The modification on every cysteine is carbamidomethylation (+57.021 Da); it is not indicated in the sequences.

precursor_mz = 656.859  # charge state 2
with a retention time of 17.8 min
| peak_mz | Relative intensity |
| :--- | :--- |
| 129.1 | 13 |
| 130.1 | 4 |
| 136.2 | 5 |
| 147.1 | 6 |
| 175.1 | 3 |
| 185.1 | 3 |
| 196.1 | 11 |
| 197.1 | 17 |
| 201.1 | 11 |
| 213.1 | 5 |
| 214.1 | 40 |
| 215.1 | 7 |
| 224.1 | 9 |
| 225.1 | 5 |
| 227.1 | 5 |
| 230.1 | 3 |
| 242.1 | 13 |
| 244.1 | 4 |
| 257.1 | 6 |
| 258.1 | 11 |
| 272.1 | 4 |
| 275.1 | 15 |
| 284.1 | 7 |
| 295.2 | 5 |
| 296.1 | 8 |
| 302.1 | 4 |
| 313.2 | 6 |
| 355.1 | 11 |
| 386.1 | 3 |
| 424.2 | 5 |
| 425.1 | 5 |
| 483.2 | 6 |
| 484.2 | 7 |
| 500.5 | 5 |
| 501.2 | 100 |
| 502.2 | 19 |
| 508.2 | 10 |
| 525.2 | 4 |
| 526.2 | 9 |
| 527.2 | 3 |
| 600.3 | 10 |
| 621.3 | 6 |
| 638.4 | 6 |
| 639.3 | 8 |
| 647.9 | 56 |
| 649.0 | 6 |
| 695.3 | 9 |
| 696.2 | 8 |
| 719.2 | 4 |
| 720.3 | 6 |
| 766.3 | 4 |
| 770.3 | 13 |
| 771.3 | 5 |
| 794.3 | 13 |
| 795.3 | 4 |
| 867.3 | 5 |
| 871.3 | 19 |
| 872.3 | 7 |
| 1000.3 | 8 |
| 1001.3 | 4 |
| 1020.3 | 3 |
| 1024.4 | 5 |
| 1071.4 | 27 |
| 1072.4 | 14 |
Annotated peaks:
501.2	y4
647.9	parent-18^2+
214.1	a2
1071.4	y10
502.2	y4 iso1
871.3	y8
275.1	y2
1072.4	y10 iso1
770.3	y7
129.1	y1-18
242.1	b2
794.3	b8-18
258.1	y2-17
600.3	y5
526.2	b5-17
224.1	b2-18
695.3	b7-18
296.1	b3-17
1000.3	y9
484.2	y4-17
872.3	y8 iso1
147.1	y1
257.1	y2-18
483.2	y4-18
638.4	b6-18
313.2	b3
295.2	b3-18
424.2	b4-18
771.3	y7 iso1
525.2	b5-18
1001.3	y9 iso1
1020.3	b10-18
527.2	b5-17 iso1
Plausible peptides:
1. QIAETLGVPEQK (prob. 99%)
Mods: none
Elemental formula: C57H97N15O20
Share of listed intensity explained: 72%
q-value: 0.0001
Neutral mass: 1311.703 Da
Order taken from the database: Q1-I2, L6-G7, P9-E10

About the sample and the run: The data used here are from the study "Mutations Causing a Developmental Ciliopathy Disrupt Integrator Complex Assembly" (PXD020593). The study's record names Drosophila melanogaster and Homo sapiens. Experimental condition: strain: S2. Enzymatic digestion was performed using trypsin. Instrument | Orbitrap Fusion. Fragments were measured at unit resolution, so match them within 0.5 m/z.